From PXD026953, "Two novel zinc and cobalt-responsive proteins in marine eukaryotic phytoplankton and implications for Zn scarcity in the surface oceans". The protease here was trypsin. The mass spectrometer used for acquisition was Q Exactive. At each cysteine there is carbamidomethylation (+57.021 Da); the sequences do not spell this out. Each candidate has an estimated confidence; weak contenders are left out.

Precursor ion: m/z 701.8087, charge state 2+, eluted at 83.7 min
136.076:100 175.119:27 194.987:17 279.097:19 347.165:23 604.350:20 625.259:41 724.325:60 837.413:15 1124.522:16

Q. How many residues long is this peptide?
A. 12 amino acid residues.

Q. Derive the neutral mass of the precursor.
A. Taking the proton mass 1.00728 off the m/z and then multiplying by 2 gives 1401.603 Da.

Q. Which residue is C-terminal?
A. Arginine, R.

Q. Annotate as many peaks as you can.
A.
136.076  immonium Y
175.119  y1
279.097  b2
347.165  y3
625.259  y5
724.325  y6
837.413  y7
1124.522  y10

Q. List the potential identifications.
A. YDGTEIVYDGDR - secure, 99%

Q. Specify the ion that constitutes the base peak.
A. Peak at m/z 136.076, assigned immonium Y: the immonium ion of tyrosine.

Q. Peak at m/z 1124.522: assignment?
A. Assignment for m/z 1124.522: y10, i.e. the last 10 residues (GTEIVYDGDR), charge 1+.